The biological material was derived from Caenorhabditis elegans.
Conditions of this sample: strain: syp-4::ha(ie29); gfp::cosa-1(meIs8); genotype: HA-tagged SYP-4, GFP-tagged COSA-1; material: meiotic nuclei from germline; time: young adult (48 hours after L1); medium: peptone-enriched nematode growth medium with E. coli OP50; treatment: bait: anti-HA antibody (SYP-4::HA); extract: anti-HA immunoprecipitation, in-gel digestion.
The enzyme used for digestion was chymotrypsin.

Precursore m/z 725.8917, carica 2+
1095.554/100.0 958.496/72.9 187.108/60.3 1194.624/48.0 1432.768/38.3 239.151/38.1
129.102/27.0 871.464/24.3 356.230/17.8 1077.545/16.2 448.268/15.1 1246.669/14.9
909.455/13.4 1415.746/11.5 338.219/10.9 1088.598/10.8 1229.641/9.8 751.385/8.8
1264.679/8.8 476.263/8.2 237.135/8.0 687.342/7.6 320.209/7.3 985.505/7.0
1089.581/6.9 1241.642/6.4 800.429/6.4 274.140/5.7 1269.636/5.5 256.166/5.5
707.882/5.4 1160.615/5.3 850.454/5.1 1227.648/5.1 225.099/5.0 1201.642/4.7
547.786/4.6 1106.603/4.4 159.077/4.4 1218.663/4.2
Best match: QKVHSAIRADASPA
Confidence in the match: confident
Molecular formula: C61H103N21O20 | Calculated monoisotopic mass: 1449.7688 Da | Bonds covered: 9 of 13 | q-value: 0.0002 | Protein: Large ribosomal subunit protein uL18 (rpl-5, P49405) | Organism: Caenorhabditis elegans | Stretches of unproven order: Q1-K2, R8-D10, P13-A14
Matched peaks: 159.077 = internal-SA; 187.108 = y2; 225.099 = internal-HS; 237.135 = internal-VH; 239.151 = b2-H2O; 274.140 = y3; 338.219 = b3-H2O; 356.230 = b3; 476.263 = b4-NH3; 687.342 = y7; 800.429 = y8; 871.464 = y9; 958.496 = y10; 1077.545 = y11-H2O; 1088.598 = b10-H2O; 1089.581 = b10-NH3; 1095.554 = y11; 1106.603 = b10; 1160.615 = b11-NH3; 1194.624 = y12; 1246.669 = b12-H2O; 1264.679 = b12